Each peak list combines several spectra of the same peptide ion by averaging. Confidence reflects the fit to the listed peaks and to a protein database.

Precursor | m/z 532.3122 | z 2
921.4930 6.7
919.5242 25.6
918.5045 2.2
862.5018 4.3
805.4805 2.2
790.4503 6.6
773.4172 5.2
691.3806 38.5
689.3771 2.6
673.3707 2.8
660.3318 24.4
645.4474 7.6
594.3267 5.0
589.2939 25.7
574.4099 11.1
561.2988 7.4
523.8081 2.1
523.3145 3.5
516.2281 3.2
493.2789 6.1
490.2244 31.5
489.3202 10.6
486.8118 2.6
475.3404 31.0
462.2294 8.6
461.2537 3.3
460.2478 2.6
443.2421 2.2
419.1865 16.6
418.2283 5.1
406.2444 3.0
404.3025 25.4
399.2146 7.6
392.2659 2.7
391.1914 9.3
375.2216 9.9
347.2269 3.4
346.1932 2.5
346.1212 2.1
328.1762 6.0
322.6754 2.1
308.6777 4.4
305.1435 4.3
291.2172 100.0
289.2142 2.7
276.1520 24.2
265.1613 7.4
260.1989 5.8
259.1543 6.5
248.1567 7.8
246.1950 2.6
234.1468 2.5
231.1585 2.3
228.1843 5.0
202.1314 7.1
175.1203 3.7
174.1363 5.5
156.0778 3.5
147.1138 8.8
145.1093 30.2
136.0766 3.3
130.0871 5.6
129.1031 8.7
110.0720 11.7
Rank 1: (itraq4)-GGC(cam)AVAIK(itraq4) (confidence 0.99)
Modifications: an iTRAQ 4-plex tag on the N-terminus, carbamidomethylation on C3 and an iTRAQ 4-plex tag on K8
Chemical formula: C40[13C]6H82N12[15N]2O12S
Calculated mass: 1062.6099 Da
Bonds covered: 7 of 7
Assigned peaks: y(1) = 291.22; b(4) = 490.22; y(3) = 475.34; tag ion = 145.11; b(5) = 589.29; y(2) = 404.30; b(6) = 660.33; b(3) = 419.19; y(4) = 574.41; a(3) = 391.19; a(4) = 462.23; y(5) = 645.45; a(5) = 561.30; b(1) = 202.13; b(2) = 259.15; a(1) = 174.14; b(7) = 773.42; y(7) = 862.50; precursor-H2O(2+) = 523.31; a(2) = 231.16; y(6) = 805.48; precursor-NH3(2+) = 523.81

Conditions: The sample analysed here came from Plasmodium falciparum. Fragmentation mode: HCD.